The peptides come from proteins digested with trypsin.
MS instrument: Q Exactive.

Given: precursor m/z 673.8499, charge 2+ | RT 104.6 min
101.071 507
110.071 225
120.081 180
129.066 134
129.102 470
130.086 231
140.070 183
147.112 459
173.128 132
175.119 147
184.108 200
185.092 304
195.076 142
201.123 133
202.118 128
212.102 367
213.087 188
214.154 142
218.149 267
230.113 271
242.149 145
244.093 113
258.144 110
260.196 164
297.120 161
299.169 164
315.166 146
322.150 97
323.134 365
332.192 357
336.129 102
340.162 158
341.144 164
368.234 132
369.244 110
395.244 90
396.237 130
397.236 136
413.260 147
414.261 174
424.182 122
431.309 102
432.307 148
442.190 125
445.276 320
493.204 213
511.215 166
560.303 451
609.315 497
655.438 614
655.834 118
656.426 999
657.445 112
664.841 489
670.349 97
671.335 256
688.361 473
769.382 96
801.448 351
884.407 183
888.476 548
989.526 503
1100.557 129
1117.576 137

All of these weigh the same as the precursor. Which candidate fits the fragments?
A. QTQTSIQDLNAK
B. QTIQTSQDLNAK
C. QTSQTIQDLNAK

A

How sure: firm
Interpreted peaks:
101.07  a1+
129.10  y1-H2O+
130.09  y1-NH3+
147.11  y1+
201.12  y2-NH3+
202.12  a2+
212.10  b2-H2O+
213.09  b2-NH3+
214.15  int IQ-CO
218.15  y2+
230.11  b2+
242.15  int IQ
244.09  int QD
299.17  int LNA
315.17  y3-NH3+
332.19  y3+
340.16  b3-H2O+
341.14  b3-NH3+
442.19  b4-NH3+
445.28  y4+
560.30  y5+
664.84  precursor-H2O++
670.35  y6-H2O+
671.34  y6-NH3+
688.36  y6+
769.38  b7-H2O+
801.45  y7+
884.41  b8-H2O+
888.48  y8+
989.53  y9+
1100.56  y10-NH3+
1117.58  y10+